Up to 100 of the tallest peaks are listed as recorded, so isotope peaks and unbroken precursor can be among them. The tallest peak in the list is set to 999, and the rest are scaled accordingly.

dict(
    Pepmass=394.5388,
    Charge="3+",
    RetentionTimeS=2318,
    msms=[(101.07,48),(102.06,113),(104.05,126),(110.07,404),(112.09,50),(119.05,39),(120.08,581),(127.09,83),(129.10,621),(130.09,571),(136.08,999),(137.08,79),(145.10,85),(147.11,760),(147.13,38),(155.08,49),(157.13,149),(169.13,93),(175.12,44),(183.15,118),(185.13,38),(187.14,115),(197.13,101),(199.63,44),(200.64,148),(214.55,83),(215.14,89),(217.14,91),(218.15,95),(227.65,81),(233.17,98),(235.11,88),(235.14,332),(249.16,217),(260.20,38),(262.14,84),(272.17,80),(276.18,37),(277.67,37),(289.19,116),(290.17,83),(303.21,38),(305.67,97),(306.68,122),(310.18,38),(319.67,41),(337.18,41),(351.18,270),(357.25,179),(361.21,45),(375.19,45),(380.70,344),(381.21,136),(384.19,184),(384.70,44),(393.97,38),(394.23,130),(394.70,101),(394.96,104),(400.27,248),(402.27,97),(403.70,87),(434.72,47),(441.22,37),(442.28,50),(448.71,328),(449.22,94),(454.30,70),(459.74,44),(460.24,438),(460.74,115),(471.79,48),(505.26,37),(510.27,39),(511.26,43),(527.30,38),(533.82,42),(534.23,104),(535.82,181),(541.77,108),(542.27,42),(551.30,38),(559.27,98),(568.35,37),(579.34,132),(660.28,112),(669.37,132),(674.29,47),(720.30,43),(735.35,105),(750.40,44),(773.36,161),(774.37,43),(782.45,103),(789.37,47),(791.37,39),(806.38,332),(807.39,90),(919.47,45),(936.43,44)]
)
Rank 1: VYLACRDVDK (confidence 99%)
Theoretical neutral mass: 1180.5910 Da
Matched intensity: 37%
Cleavages seen: 7 of 9
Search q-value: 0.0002
From protein: Retinol dehydrogenase 11 (Rdh11, Q9QYF1)
Location: 65-74
Order taken from the database: C5-D7
Peaks accounted for: 112.09 = R-NH3 immonium | 129.10 = y1-H2O | 130.09 = y1-NH3 | 136.08 = Y immonium | 137.08 = Y immonium 13C | 147.11 = y1 | 235.14 = a2 | 262.14 = y2 | 361.21 = y3 | 403.70 = y7²⁺ | 460.24 = y8²⁺ | 460.74 = y8²⁺ 13C | 541.77 = y9²⁺ | 735.35 = y6 | 789.37 = y7-NH3 | 806.38 = y7 | 919.47 = y8
Probably mixed in: LQRSPSILAAK, 3+, precursor 395.24. Ions: 218.15 = y2 | 289.19 = y3 | 402.27 = y4 | 669.37 = b6 | 782.45 = b7

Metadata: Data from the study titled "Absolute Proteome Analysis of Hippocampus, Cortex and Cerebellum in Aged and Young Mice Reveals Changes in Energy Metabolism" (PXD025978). The sample originates from Mus musculus. Conditions of this sample: strain: C57BL/10J; extract: SDS lysate, MED FASP LysC and trypsin digest. The proteins had been digested by trypsin. The spectra come from Q Exactive HF, and fragmentation was by HCD.